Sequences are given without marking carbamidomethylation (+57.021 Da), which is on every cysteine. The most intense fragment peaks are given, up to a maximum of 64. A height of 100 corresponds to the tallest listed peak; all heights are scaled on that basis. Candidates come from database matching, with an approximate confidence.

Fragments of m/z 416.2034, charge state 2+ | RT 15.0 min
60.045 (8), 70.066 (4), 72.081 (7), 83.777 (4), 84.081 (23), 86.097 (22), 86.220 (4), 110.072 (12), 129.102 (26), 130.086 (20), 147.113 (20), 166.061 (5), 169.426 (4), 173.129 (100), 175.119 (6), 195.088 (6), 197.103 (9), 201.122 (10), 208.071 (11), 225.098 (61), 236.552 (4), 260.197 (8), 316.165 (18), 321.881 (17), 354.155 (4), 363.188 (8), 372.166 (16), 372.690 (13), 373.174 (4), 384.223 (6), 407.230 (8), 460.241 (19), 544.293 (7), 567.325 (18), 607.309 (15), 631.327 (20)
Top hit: SHFPSEK
Confidence in the match: 0.99
Also possible: none close
Modifications: none | Formula: C37H54N10O12 | Calculated mass: 830.3923 Da | Precursor mass error: -0.0 ppm | Explained intensity: 47% | Cleavages seen: 5 of 6 | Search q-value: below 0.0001 | Protein's organism: Bacillus atrophaeus | Stretches of unproven order: S5-E6
Interpreted peaks:
60.045 → a1
70.066 → imm(P)
84.081 → imm(K-NH3)
110.072 → imm(H)
129.102 → y1-H2O
130.086 → y1-NH3
147.113 → y1
197.103 → a2
225.098 → b2
354.155 → b3-H2O
363.188 → y3
372.166 → b3
372.690 → y6^2
460.241 → y4
607.309 → y5

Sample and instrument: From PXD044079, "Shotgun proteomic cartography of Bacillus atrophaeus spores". The sample originates from Bacillus atrophaeus ATCC 9372. Sample conditions: strain: ATCC 9372; material: spores; extract: SDS-PAGE single band, trypsin digest. Enzyme: trypsin. The measurements were made on Q Exactive HF.